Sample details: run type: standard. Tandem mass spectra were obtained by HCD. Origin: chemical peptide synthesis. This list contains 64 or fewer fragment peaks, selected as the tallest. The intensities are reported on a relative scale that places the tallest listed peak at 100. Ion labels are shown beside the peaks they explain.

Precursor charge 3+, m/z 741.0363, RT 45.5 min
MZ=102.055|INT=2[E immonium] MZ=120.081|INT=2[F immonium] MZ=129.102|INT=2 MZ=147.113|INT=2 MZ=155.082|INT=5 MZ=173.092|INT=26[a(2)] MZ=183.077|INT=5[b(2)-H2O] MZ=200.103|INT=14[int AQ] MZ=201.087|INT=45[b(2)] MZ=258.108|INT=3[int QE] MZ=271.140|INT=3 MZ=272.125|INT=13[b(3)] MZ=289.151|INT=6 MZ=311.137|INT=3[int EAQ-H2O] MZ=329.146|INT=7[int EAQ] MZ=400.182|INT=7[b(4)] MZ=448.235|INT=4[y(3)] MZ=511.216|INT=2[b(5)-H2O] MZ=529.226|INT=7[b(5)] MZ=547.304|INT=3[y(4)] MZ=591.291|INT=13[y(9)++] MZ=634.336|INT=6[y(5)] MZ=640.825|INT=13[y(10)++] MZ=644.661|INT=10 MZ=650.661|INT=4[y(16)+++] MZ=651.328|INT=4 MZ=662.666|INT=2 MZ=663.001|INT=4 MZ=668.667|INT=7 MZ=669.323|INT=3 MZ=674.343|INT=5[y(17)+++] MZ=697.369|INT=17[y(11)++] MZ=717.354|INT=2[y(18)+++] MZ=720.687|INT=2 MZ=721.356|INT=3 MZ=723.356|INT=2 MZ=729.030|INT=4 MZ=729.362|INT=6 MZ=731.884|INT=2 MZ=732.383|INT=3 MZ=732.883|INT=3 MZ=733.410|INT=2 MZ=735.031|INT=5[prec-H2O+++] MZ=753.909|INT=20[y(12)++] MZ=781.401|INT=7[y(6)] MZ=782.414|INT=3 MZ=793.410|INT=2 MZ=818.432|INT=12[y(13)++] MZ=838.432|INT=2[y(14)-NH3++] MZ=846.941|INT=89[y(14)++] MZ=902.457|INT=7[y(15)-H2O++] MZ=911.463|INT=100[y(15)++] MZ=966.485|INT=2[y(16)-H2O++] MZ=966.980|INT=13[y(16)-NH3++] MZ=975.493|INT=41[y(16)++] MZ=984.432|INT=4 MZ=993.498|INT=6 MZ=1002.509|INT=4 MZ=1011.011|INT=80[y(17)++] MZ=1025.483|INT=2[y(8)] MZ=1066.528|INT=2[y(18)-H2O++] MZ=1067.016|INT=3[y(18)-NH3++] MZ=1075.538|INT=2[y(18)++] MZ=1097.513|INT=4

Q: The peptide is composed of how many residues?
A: A total of 19 residues.

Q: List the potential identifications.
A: AEAQEGELLVRDEFSVLC[+57.0215]R
Match confidence: very strong, 99%